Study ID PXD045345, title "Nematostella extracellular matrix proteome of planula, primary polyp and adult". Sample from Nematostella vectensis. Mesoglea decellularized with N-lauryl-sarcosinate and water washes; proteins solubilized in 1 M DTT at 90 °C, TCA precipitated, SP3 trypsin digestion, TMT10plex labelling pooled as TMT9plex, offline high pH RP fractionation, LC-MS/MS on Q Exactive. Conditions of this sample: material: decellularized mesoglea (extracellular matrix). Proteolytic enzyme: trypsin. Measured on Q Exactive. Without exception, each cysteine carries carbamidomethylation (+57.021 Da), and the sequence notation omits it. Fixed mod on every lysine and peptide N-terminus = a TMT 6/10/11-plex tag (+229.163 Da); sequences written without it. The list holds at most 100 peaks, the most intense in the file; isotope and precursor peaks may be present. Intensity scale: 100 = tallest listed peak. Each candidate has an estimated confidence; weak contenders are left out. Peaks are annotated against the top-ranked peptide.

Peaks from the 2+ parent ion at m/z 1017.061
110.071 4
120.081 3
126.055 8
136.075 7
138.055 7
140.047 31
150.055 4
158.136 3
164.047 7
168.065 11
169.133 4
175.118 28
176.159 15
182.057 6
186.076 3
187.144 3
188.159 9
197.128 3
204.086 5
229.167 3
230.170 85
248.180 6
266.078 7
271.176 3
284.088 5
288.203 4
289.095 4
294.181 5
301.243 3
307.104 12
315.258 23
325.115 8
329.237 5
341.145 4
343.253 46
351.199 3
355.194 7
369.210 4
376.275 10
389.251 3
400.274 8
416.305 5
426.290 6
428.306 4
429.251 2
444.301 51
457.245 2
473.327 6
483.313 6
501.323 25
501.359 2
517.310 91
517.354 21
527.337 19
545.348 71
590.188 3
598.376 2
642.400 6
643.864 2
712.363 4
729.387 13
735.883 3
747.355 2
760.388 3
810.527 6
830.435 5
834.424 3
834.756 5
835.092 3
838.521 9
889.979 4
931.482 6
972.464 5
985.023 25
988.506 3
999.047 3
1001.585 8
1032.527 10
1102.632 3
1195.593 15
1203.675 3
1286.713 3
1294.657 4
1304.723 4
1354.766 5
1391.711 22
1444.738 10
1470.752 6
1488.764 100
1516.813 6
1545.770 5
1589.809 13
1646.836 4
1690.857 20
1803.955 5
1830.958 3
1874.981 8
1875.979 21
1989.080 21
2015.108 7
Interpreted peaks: 1488.764: y14, 517.310: y5, 230.170: whole tag, 545.348: b3, 444.301: b2, 343.253: b1, 175.118: y1, 315.258: a1, 1391.711: y13, 517.354: a3, 1690.857: y16, 527.337: b3-H2O, 1195.593: y11, 1589.809: y15, 729.387: y7, 1032.527: y10, 838.521: b6, 1001.585: b7, 136.075: imm Y, 1516.813: b12, 426.290: b2-H2O, 1470.752: y14-H2O, 931.482: y9, 642.400: b4, 810.527: a6, 416.305: a2, 294.181: int. PPV, 830.435: y8, 1294.657: y12, 169.133: int. PV-CO, 712.363: y7-NH3, 288.203: y2, 1304.723: b10, 341.145: int. PDGA, 735.883: y14-H2O^2+, 1203.675: b9, 1102.632: b8, 197.128: int. PV, 1286.713: b10-H2O, 271.176: y2-NH3, 389.251: y3, 457.245: int. PPVY
First choice: LTTPPVYTTTPDGATIR
Estimated confidence: 0.99
Modified residues: only the fixed ones | Formula: C88[13C]4H150N21[15N]O29 | Calculated monoisotopic mass: 2032.1044 Da | Share of listed intensity explained: 65% | Backbone bonds with an ion: 14 of 16 | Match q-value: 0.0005 | Protein's organism: Nematostella vectensis | Observed mass: 2032.107 Da